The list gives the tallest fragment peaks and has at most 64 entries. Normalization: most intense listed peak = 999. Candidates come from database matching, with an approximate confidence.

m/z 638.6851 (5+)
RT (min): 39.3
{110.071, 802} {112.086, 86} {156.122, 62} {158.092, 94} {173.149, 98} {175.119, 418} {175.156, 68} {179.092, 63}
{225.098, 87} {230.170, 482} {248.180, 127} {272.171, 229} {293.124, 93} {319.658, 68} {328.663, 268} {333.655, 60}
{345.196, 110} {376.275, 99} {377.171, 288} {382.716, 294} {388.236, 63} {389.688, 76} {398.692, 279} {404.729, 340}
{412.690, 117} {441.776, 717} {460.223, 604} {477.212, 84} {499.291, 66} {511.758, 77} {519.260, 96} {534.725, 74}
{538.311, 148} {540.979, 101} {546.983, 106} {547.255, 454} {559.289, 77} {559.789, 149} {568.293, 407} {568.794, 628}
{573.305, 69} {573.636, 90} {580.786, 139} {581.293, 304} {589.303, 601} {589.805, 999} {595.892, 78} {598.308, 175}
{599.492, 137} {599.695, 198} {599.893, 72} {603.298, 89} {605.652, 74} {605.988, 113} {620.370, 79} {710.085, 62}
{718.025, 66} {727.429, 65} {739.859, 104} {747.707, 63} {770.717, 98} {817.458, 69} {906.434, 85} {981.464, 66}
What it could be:
- [TMT6plex]-DDSHS[Phospho]AEDS[Phospho]EDEK[TMT6plex]EDHK[TMT6plex]NVR [95%]
Theoretical neutral mass: 3188.3905 Da
Error: -0.4 ppm
Matched intensity: 38%
Bond coverage: 7 of 19
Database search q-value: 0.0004
Protein: Nuclear ubiquitous casein and cyclin-dependent kinase substrate 1 (NUCKS1, Q9H1E3)
Taxon: Homo sapiens
Neutral mass: 3188.389 Da
Annotation: [(110.07, "Imm-H"), (112.09, "Imm-R-NH3"), (158.09, "y1-NH3"), (175.12, "y1"), (230.17, "cleaved tag"), (333.66, "b4-H2O^2"), (345.20, "b1"), (377.17, "b5-H3PO4^2"), (412.69, "b6-H3PO4^2"), (441.78, "y5^2"), (460.22, "b2"), (477.21, "b7-H3PO4^2"), (499.29, "y6^2"), (519.26, "a3"), (534.73, "b8-H3PO4^2"), (538.31, "y9^3"), (547.26, "b3")]

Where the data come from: The sample was sourced from Homo sapiens. The sample: strain: KKU-055; material: biliary tract cancer cells; extract: IMAC phosphopeptide enrichment. Digestion was done with trypsin. Measured on Q Exactive.